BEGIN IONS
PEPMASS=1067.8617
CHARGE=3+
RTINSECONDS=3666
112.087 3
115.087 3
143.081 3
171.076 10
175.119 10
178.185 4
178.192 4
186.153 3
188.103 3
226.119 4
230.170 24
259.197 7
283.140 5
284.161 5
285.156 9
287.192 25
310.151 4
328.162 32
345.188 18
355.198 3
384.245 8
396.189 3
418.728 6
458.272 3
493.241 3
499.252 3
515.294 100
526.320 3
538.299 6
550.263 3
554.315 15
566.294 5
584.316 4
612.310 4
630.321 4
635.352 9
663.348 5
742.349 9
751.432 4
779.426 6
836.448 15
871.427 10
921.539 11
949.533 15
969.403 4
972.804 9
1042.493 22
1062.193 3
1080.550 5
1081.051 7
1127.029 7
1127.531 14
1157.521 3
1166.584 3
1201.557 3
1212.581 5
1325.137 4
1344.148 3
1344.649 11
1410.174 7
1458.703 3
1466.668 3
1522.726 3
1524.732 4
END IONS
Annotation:
515.294	y5
328.162	y3-NH3
287.192	b1
230.170	whole tag
1042.493	y11
345.188	y3
554.315	b4
836.448	b7
949.533	b8
1127.531	y24^2 13C
921.539	a8
175.119	y1
171.076	P[Oxidation]G internal
871.427	y9
742.349	y15^2
384.245	b2
259.197	a1
1081.051	b21^2 13C
1127.029	y24^2
779.426	b6
284.161	GLP[Oxidation] internal
1080.550	b21^2
566.294	P[Oxidation]GPQGL internal
283.140	GPQ internal
630.321	y6
612.310	y6-H2O
226.119	PQ internal
751.432	a6
526.320	a4
1157.521	y12
1062.193	prec-NH3^3
396.189	P[Oxidation]GPQ internal
458.272	y4
550.263	PP[Oxidation]GPQG internal
1466.668	y15-NH3
143.081	P[Oxidation]G-CO internal
355.198	P[Oxidation]GLA internal
1344.148	b27^2
112.087	R-NH3 immonium
493.241	y10^2
First choice: [TMT6plex]-GPP[Oxidation]GPQGLP[Oxidation]GLAGTAGEP[Oxidation]GRDGNPGSDGLP[Oxidation]GR (70%)
Observed mass: 3200.563 Da

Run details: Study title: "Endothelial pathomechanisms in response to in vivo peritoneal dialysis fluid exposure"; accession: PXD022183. Species of origin: Homo sapiens. Peptides were produced with trypsin as the protease. Instrument = Q Exactive; fragmentation = HCD.